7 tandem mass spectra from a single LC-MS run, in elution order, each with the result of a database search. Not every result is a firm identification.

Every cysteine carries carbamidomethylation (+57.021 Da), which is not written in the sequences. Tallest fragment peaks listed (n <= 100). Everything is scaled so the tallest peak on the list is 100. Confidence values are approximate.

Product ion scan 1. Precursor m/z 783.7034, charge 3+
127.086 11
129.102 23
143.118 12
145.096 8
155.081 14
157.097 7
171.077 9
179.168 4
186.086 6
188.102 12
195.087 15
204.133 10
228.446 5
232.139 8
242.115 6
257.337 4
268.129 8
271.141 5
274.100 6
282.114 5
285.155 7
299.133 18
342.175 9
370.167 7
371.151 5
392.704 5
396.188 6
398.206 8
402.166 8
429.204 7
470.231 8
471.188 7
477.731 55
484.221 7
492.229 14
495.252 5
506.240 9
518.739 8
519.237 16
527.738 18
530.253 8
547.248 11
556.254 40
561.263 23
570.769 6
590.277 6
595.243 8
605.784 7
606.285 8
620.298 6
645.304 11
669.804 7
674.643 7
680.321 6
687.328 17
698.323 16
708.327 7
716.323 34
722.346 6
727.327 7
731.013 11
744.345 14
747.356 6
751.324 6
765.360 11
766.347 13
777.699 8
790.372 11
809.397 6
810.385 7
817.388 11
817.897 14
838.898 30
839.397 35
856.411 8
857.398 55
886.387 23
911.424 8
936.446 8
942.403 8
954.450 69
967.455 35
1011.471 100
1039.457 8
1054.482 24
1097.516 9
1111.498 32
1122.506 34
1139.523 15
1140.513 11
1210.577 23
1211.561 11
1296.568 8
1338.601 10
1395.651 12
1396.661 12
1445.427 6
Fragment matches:
mz,ion
204.13,y2 +GK
519.24,y5 +GEE
590.28,y6 +A
687.33,y7 +P
744.35,y8 +G
857.40,y9 +P(+15.99)
429.20,y9++
954.45,y10 +P
477.73,y10++
1011.47,y11 +G
506.24,y11++
1139.52,y12 +Q
817.39,y18++
274.10,b3 +GDT
402.17,b5 +GA
530.25,b6 +K
716.32,b8 +GE
886.39,b10 +P(+15.99)G
492.23,b11++ +P
1054.48,b12 +A
527.74,b12++
1111.50,b13 +G
556.25,b13++
1210.58,b14 +V
605.78,b14++
1395.65,b16 +QG
698.32,b16++
129.10,y1-H2O
727.33,y8-NH3
839.40,y9-H2O
936.45,y10-H2O
1122.51,y12-NH3
561.26,y12-H2O++
518.74,b12-H2O++
547.25,b13-H2O++
777.70,precursor-H2O+++
127.09,internal-GP-CO
155.08,internal-GP
157.10,internal-GV
171.08,internal-P(+15.99)G
186.09,internal-QG
268.13,internal-P(+15.99)GP
285.16,internal-GVQ
342.18,internal-GVQG
396.19,internal-QGPP(+15.99)
495.25,internal-P(+15.99)GPAGV
606.29,b14++ 13C
817.90,y18++ 13C
1396.66,b16 13C
Likeliest peptide: GDTGAKGEP(+15.99)GPAGVQGPP(+15.99)GPAGEEGK - likely

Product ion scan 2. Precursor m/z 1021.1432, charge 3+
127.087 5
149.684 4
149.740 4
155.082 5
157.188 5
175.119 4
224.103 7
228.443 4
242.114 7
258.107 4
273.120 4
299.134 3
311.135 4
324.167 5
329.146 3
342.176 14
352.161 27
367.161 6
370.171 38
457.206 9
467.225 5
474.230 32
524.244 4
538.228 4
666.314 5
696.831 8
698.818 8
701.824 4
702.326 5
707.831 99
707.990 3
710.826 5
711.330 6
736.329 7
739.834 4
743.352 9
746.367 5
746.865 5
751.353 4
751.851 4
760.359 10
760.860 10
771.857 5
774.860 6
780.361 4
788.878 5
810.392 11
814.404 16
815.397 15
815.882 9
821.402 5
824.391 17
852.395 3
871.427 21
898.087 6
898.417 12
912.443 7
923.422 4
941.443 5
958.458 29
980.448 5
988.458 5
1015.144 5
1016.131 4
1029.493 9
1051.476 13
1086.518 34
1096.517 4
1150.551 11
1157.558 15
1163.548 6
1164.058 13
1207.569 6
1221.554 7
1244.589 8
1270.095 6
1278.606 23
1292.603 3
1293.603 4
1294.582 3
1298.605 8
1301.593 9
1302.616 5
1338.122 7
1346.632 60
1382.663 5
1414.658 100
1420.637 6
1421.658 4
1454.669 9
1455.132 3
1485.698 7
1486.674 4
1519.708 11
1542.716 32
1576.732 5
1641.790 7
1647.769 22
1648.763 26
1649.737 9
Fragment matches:
mz,ion
175.12,y1 +R
474.23,y4 +P(+15.99)GE
814.40,y8
871.43,y9 +G
958.46,y10 +S
1029.49,y11 +A
1086.52,y12 +G
1157.56,y13 +A
1244.59,y14 +S
1301.59,y15 +G
1414.66,y16 +P(+15.99)
707.83,y16++
1485.70,y17 +A
743.35,y17++
1542.72,y18 +G
771.86,y18++
1641.79,y19 +V
821.40,y19++
1163.55,y27++
1346.63,y31++
155.08,b2 +GP
242.11,b3 +S
299.13,b4 +G
370.17,b5 +A
467.23,b6 +P
524.24,b7 +G
736.33,b9 +PD
1221.55,b14
1292.60,b15 +A
1420.64,b17 +GA
710.83,b17++
1519.71,b18 +V
760.36,b18++
1576.73,b19 +G
788.88,b19++
1647.77,b20 +A
824.39,b20++
988.46,b24++
1294.58,b32++
457.21,y4-NH3
342.18,y7-H2O++
941.44,y10-NH3
698.82,y16-H2O++
912.44,y22-NH3++
1338.12,y31-NH3++
224.10,b3-H2O
352.16,b5-H2O
666.31,b16-H2O++
701.82,b17-H2O++
751.35,b18-H2O++
751.85,b18-NH3++
780.36,b19-NH3++
815.40,b20-H2O++
815.88,b20-NH3++
127.09,a2
1015.14,precursor-H2O+++
258.11,internal-GEA
273.12,internal-GSAG
329.15,internal-EAGA
367.16,internal-PGPD
538.23,internal-PGPDGN
702.33,b17-H2O++ 13C
711.33,b17++ 13C
760.86,b18++ 13C
1164.06,y27++ 13C
1293.60,b15 13C
1648.76,b20 13C
Likeliest peptide: GPSGAPGPDGNKGEAGAVGAP(+15.99)GSAGASGP(+15.99)GGLP(+15.99)GER - likely

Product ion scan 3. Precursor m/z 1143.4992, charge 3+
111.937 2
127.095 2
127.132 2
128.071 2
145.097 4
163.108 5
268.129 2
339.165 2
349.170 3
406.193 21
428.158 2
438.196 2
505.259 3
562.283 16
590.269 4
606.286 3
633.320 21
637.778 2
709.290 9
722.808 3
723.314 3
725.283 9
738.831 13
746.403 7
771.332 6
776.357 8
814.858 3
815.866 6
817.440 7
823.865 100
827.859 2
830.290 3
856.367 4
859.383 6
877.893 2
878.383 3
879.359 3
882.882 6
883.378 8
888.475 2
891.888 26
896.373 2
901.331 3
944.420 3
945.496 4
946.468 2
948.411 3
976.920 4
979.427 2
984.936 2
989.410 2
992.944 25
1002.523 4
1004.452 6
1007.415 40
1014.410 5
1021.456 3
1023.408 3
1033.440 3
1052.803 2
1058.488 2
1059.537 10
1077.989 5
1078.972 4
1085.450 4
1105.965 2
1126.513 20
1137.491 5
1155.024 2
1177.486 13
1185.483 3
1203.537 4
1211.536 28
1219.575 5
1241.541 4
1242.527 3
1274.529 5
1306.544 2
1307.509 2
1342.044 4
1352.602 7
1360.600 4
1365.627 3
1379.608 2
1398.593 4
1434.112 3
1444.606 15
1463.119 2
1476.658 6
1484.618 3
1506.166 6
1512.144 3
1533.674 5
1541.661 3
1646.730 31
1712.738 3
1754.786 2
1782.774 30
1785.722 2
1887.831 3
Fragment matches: no assignments
Likeliest peptide: unknown

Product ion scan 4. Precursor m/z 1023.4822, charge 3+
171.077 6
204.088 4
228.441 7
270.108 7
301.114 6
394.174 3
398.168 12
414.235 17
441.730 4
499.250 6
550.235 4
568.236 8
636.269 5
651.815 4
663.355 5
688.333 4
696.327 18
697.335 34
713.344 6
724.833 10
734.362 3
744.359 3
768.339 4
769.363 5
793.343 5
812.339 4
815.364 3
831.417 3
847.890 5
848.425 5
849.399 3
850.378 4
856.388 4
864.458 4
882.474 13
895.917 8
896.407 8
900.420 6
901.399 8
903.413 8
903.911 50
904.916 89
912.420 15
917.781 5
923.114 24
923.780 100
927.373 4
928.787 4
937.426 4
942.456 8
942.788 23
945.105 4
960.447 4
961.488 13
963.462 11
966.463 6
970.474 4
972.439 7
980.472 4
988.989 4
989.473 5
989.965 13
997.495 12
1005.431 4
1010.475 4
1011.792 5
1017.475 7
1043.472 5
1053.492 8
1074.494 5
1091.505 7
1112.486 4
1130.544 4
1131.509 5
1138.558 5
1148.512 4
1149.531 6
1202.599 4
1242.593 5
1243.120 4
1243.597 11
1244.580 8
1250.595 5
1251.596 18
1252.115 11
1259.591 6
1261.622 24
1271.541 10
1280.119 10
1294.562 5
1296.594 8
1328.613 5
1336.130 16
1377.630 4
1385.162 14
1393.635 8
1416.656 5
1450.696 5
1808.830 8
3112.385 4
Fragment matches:
mz,ion
414.24,y4
882.47,y9
441.73,y9++
847.89,y18++
989.47,y21++ +GIP(+15.99)
1053.49,y22++ +Q
1138.56,y24++ +GL
1202.60,y25++ +Q
1336.13,y28++ +P(+15.99)GP
942.46,y30+++ +GP
301.11,b4
398.17,b5 +P
568.24,b7 +P(+15.99)G
793.34,b9 +PQ
850.38,b10 +G
963.46,b11 +L
1091.51,b12 +Q
1148.51,b13 +G
1261.62,b14 +I
864.46,y9-H2O
688.33,y14-NH3++
895.92,y19-NH3++
980.47,y21-H2O++
1242.59,y26-NH3++
550.24,b7-H2O
1074.49,b12-NH3
1130.54,b13-H2O
1131.51,b13-NH3
1243.60,b14-H2O
1244.58,b14-NH3
1017.48,precursor-H2O+++
942.79,y30+++ 13C
Likeliest peptide: GDAGPP(+15.99)GPQGLQGIP(+15.99)GTSGPP(+15.99)GENGKPGEP(+15.99)GPK - unlikely; alternatively GDAGPP(+15.99)GPQGLQGIP(+15.99)GTSGPPGENGKP(+15.99)GEP(+15.99)GPK - unlikely
The doubt is over which residue is modified.

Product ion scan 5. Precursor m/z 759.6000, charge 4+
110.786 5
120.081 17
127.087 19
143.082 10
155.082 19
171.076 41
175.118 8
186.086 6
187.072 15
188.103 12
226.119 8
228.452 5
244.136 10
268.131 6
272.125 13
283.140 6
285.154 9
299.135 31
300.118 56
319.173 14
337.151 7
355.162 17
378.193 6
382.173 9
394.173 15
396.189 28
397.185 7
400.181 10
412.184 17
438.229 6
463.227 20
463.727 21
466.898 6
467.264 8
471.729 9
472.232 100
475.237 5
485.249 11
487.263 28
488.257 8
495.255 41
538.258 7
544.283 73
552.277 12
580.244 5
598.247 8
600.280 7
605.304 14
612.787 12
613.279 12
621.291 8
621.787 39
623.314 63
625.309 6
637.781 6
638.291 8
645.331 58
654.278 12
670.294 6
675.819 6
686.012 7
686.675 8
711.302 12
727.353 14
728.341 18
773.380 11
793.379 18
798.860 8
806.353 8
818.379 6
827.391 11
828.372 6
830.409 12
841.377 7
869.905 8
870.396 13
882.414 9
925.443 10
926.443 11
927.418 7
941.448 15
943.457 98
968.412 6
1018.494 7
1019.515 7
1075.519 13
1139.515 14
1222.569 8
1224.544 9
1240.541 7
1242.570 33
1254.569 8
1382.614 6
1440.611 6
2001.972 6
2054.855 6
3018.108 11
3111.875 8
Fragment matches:
mz,ion
175.12,y1 +R
319.17,y3 +GS
487.26,y5 +PA
244.14,y5++
544.28,y6 +G
645.33,y7 +T
773.38,y8 +Q
830.41,y9 +G
943.46,y10 +P(+15.99)
472.23,y10++
1242.57,y13 +P(+15.99)GE
621.79,y13++
155.08,b2 +GP
268.13,b3 +P(+15.99)
396.19,b5 +GA
495.26,b6 +V
552.28,b7 +G
623.31,b8 +A
793.38,b10 +P(+15.99)G
378.19,y8-H2O++
925.44,y10-H2O
463.23,y10-H2O++
612.79,y13-H2O++
613.28,y13-NH3++
605.30,b8-H2O
127.09,a2
467.26,a6
143.08,internal-P(+15.99)G-CO
171.08,internal-P(+15.99)G
186.09,internal-QG
187.07,internal-GE
226.12,internal-GPA
283.14,internal-GPAG
285.15,internal-GAVG
299.14,internal-GP(+15.99)Q
300.12,internal-GEP(+15.99)
355.16,internal-AP(+15.99)GP(+15.99)
400.18,internal-P(+15.99)GQT
412.18,internal-P(+15.99)GP(+15.99)Q
598.25,internal-P(+15.99)GEP(+15.99)GQ
120.08,imm. F
463.73,y10-H2O++ 13C
926.44,y10-H2O 13C
Likeliest peptide: GPP(+15.99)GAVGAP(+15.99)GP(+15.99)QGFQGP(+15.99)AGEP(+15.99)GEP(+15.99)GQTGPAGSR - likely

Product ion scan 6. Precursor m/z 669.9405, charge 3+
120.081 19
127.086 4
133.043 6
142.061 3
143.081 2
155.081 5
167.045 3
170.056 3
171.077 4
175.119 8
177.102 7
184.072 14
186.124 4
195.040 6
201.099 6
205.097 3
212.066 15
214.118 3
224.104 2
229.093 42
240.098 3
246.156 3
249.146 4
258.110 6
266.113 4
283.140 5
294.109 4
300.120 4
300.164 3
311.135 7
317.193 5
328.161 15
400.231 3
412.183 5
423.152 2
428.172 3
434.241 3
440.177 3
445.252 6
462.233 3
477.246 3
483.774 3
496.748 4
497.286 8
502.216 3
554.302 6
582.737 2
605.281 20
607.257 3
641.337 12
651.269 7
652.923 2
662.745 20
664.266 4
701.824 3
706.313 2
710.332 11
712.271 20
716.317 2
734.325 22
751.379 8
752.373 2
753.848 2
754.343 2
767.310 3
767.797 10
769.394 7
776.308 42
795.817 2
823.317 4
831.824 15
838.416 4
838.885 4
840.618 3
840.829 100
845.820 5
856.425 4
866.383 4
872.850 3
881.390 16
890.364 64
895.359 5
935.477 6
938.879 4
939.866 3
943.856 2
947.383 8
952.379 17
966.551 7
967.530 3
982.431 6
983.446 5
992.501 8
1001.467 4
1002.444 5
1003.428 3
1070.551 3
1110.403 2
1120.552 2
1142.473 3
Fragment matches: no assignments
Likeliest peptide: unidentified

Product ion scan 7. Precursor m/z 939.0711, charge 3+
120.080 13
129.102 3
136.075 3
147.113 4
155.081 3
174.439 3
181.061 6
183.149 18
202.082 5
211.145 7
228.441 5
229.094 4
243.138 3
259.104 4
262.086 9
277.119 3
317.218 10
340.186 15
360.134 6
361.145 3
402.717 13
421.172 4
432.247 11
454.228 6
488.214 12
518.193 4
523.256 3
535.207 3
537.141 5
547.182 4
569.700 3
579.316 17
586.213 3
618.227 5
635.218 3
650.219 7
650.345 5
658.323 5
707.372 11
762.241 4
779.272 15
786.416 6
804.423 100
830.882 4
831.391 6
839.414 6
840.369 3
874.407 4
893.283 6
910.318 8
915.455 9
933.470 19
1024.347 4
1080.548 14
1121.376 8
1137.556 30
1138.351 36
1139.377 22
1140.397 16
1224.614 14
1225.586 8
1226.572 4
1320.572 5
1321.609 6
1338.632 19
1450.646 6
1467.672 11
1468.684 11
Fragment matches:
mz,ion
147.11,y1 +K
317.22,y3 +GL
432.25,y4 +D
579.32,y5 +F
650.35,y6 +A
707.37,y7 +G
804.42,y8 +P
402.72,y8++
933.47,y9 +E
1080.55,y10 +F
1137.56,y11 +G
1224.61,y12 +S
1338.63,y13 +N
1467.67,y14 +E
839.41,y16++ +PL
262.09,b2 +NM(+15.99)
537.14,b4 +N(+0.98)C
650.22,b5 +I
779.27,b6 +E
910.32,b7 +M
1024.35,b9 +GG
129.10,y1-H2O
786.42,y8-H2O
915.46,y9-H2O
1321.61,y13-NH3
1450.65,y14-NH3
830.88,y16-NH3++
762.24,b6-NH3
893.28,b7-NH3
1121.38,b10-NH3
155.08,internal-PG
183.15,internal-PL-CO
202.08,internal-NS
211.15,internal-PL
229.09,internal-GGN
259.10,internal-NSG
277.12,internal-FE
340.19,internal-PLE
360.13,internal-MGGN
421.17,internal-SGFE
454.23,internal-NPLE
488.21,internal-PGAFD
518.19,internal-N(+0.98)CIE
120.08,imm. F
831.39,y16-NH3++ 13C
1468.68,y14 13C
Likeliest peptide: NM(+15.99)N(+0.98)CIEMGGNPLENSGFEPGAFDGLK - probable

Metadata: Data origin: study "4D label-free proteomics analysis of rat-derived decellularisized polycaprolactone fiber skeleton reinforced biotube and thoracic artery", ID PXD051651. The specimen is from Rattus norvegicus. Decellularized scaffolds trypsin-digested; peptides separated on EASY-nLC 1000 nano-UHPLC, NSI ionization, analysed label-free (4D) on Orbitrap Exploris 480. Sample details: material: decellularized polycaprolactone fiber reinforced biotube. Peptides were generated by digestion with trypsin. Precursors were fragmented using HCD.